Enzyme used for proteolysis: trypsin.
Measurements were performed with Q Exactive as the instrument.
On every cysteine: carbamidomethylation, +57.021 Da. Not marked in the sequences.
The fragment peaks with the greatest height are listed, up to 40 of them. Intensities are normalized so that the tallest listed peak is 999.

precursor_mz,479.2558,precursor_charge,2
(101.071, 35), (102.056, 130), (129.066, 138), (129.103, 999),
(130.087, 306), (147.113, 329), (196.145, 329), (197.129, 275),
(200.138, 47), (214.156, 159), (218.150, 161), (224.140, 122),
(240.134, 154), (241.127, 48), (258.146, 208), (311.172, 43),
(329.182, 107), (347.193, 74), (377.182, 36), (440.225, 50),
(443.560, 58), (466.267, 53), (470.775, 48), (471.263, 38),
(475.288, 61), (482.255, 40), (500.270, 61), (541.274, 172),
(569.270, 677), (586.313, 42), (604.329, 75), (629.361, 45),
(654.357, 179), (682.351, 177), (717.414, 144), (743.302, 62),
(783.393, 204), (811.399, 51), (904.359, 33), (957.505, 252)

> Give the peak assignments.
102.056 = imm(E), 129.103 = y1-H2O, 130.087 = y1-NH3, 147.113 = y1, 258.146 = y2-H2O, 440.225 = b4, 500.270 = y4-H2O, 541.274 = a5, 569.270 = b5, 654.357 = y6-H2O, 682.351 = b6, 783.393 = y7-H2O, 811.399 = b7, 957.505 = parent

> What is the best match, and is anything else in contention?
#1 REPGEIEK	98%
Probable second peptide in the scan: QIIEKEAK [z=2] - 218.150 = y2, 347.193 = y3, 475.288 = y4, 604.329 = y5, 717.414 = y6